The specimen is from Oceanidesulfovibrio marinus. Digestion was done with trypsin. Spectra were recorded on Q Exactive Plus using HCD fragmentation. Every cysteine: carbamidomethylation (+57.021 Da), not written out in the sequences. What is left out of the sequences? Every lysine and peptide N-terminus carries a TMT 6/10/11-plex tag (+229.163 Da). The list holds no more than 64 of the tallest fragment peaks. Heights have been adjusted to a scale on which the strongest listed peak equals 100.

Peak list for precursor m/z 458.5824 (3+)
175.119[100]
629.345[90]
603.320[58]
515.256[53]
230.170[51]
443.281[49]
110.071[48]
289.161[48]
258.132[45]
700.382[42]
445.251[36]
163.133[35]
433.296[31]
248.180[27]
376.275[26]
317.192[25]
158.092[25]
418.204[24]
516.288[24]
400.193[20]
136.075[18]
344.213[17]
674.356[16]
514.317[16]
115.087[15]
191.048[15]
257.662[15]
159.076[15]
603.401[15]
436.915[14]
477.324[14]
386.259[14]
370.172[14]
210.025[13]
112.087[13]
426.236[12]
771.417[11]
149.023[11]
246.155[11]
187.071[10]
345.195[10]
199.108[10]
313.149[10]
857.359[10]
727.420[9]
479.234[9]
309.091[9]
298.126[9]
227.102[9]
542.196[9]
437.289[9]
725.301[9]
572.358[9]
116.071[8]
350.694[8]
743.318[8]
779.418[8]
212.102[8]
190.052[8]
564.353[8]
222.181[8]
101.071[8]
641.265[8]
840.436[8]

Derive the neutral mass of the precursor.
A neutral mass of 1372.725 Da follows from (m/z − 1.00728) × 3.

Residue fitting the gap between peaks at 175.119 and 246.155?
The observed gap, 71.036, agrees with the residue mass of alanine (A), 71.037.

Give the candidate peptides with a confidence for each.
1. NVAN(+0.98)AASAQAAR (near certain)

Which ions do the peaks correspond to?
175.119 → y1 +R
246.155 → y2 +A
317.192 → y3 +A
445.251 → y4 +Q
516.288 → y5 +A
603.320 → y6 +S
674.356 → y7 +A
344.213 → b1 +N
443.281 → b2 +V
514.317 → b3 +A
629.345 → b4 +N(+0.98)
700.382 → b5 +A
771.417 → b6 +A
158.092 → y1-17
840.436 → b7-18
101.071 → immonium Q
112.087 → immonium R-17
230.170 → whole tag

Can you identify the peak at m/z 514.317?
m/z: 514.317 | Ion: b3 | Description: the first 3 residues (NVA), charge 1+

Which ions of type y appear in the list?
y1, y2, y3, y4, y5, y6 and y7.

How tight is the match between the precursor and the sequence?
Theoretical m/z 458.5827; mass error -0.6 ppm.

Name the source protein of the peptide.
Rubrerythrin (E8L03_07160, A0ABX6NIU7), residues 26 to 37 (not unique: other genes encoding it, 1).